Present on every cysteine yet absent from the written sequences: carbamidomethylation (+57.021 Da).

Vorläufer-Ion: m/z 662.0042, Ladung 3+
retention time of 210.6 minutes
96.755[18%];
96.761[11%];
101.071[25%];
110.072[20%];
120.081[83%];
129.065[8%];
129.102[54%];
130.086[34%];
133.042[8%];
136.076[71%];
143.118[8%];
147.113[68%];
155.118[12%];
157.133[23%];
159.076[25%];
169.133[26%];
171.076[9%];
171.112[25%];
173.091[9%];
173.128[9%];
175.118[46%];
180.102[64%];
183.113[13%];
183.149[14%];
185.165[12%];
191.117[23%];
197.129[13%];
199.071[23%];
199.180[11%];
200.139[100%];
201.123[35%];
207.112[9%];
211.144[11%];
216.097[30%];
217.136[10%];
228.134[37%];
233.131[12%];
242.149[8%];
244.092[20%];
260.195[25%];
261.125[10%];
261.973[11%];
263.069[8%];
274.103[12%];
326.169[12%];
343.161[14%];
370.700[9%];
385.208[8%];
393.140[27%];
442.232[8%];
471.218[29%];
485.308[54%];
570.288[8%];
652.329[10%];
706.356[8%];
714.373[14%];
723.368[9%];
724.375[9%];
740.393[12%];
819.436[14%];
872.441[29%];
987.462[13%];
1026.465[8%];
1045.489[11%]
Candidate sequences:
  NIQDVVAVTGDGTNDGPALK (secure)
Modifications: none
Bonds covered: 10 of 19
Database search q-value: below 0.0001
From protein: Calcium-transporting ATPase (TRIADDRAFT_25320, B3RY00)
Annotation: 200.139 a2; 147.113 y1; 485.308 y5; 129.102 y1-H2O; 228.134 b2; 130.086 y1-NH3; 872.441 y9; 471.218 b4; 260.195 y2; 101.071 imm Q; 714.373 y7; 343.161 QDV internal; 987.462 y10; 274.103 TGD internal; 740.393 b7; 652.329 b6-NH3; 723.368 b7-NH3; 570.288 b5; 442.232 QDVV internal; 385.208 DVVA internal

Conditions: Organism(s): Trichoplax sp. H2. Recorded for this sample: material: whole animals. Digestion protease: trypsin. Instrument: Q Exactive, HCD.